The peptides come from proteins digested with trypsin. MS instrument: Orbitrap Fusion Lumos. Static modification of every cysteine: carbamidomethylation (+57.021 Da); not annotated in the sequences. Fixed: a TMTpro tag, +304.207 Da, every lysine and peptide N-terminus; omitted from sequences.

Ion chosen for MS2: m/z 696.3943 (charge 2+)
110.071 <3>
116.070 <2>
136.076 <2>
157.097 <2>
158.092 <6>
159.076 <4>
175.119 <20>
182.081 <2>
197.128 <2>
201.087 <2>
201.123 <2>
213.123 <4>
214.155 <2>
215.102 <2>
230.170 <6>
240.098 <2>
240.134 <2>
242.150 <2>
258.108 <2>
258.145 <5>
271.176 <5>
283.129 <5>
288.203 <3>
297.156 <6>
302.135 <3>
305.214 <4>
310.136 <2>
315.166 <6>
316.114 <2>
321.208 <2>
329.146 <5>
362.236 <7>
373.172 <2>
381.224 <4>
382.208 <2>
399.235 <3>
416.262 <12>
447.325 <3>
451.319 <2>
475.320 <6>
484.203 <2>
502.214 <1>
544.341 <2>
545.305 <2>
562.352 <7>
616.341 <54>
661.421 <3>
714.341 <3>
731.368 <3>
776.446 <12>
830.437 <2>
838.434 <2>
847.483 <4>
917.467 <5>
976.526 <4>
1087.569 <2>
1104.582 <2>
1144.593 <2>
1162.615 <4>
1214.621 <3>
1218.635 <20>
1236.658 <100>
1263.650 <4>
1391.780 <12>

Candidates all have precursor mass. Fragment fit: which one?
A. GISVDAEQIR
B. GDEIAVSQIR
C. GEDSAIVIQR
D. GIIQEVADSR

Final answer: A, GISVDAEQIR.

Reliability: almost certain
Peaks accounted for: y(1)-NH3 158.092 | y(1) 175.119 | internal-AE 201.087 | internal-IS 201.123 | internal-QI-CO 214.155 | internal-VD 215.102 | internal-EQ-H2O 240.098 | internal-QI 242.150 | internal-EQ 258.108 | y(2)-NH3 271.176 | y(2) 288.203 | internal-SVD 302.135 | cleaved tag 305.214 | internal-DAE 316.114 | internal-AEQ 329.146 | b(1) 362.236 | internal-SVDA 373.172 | y(3)-NH3 399.235 | y(3) 416.262 | a(2) 447.325 | b(2) 475.320 | b(3)-H2O 544.341 | y(4) 545.305 | b(3) 562.352 | y(5) 616.341 | b(4) 661.421 | y(6)-NH3 714.341 | y(6) 731.368 | b(5) 776.446 | y(7) 830.437 | b(6) 847.483 | y(8) 917.467 | b(7) 976.526 | b(8) 1104.582 | parent 1391.780